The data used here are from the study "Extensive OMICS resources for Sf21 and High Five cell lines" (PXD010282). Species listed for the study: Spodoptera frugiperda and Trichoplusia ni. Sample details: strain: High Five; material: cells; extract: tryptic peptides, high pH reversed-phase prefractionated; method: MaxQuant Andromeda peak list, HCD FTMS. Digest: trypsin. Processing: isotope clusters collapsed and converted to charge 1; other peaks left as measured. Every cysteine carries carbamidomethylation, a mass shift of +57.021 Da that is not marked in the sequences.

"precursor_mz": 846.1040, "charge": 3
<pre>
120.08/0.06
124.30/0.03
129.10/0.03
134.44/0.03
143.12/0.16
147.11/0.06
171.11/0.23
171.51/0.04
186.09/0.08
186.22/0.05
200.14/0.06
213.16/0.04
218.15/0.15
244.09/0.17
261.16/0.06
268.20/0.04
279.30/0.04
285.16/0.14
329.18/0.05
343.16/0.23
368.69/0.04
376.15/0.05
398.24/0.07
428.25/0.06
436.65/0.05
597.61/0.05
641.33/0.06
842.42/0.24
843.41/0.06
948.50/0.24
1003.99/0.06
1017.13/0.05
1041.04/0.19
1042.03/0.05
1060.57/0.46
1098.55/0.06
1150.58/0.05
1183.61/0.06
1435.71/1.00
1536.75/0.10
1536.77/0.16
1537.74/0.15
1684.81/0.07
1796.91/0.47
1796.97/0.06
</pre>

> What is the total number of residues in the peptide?
A total of 23 residues.

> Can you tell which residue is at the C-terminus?
Lysine (K).

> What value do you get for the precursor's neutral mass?
M = (m/z − 1.00728) × 3 = 2535.290 Da.

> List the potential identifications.
VAGDLGQVLFTPYDIRDEESIAK (90%) / VAGDLGQVLFTPYDLRDEESIAK (5%)
Mass alone cannot separate the I and L versions.

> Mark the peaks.
120.08 → immonium F
129.10 → y_1-H2O
143.12 → a_2
147.11 → y_1
171.11 → b_2
186.09 → GQ internal
200.14 → a_3
213.16 → VL internal
218.15 → y_2
244.09 → AGD internal
261.16 → LF internal
285.16 → GQV internal
343.16 → b_4
376.15 → PYD internal
398.24 → LGQV internal
641.33 → b_7
842.42 → y_14 2+
948.50 → y_16 2+
1003.99 → y_17-NH3 2+
1041.04 → y_18 2+
1060.57 → y_9
1183.61 → y_21 2+
1435.71 → y_12
1536.75 → y_13
1537.74 → y_13 iso1
1796.91 → y_15